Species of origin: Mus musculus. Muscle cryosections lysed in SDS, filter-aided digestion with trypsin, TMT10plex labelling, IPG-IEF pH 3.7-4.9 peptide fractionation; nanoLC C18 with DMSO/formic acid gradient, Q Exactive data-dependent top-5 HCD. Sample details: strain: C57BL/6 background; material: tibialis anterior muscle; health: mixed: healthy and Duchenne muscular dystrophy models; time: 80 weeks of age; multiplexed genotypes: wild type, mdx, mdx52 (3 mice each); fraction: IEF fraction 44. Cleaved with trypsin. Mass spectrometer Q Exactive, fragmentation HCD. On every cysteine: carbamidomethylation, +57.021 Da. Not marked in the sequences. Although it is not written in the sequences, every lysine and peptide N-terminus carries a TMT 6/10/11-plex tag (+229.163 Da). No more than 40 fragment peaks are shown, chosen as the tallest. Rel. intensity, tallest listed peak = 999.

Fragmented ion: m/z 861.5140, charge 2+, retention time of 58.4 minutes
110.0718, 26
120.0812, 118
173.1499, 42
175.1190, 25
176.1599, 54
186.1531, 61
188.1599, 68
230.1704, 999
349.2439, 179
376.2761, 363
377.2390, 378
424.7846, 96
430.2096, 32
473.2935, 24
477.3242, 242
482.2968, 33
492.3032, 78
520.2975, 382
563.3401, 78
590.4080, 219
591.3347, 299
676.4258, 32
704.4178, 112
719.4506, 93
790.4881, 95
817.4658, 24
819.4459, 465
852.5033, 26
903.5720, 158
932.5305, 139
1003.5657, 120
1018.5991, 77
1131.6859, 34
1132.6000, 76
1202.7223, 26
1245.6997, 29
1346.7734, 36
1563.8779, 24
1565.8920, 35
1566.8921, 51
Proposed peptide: FE[Methyl]ALDLAELTK
Probability: 0.90
PTMs: methylation on E2 | Elemental formula: C74[13C]8H134N14[15N]2O23 | Mass error: +6.8 ppm | Matched intensity: 88% | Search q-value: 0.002 | Observed mass: 1721.013 Da | Stretches of unproven order: none
Annotated peaks:
376.2761 → y1
477.3242 → y2
590.4080 → y3
719.4506 → y4
790.4881 → y5
903.5720 → y6
1018.5991 → y7
1131.6859 → y8
1202.7223 → y9
377.2390 → b1
520.2975 → b2
591.3347 → b3
704.4178 → b4
819.4459 → b5
932.5305 → b6
1003.5657 → b7
1132.6000 → b8
1245.6997 → b9
349.2439 → a1
492.3032 → a2
563.3401 → a3
676.4258 → a4
852.5033 → parent-H2O(2+)
120.0812 → F immonium
230.1704 → cleaved tag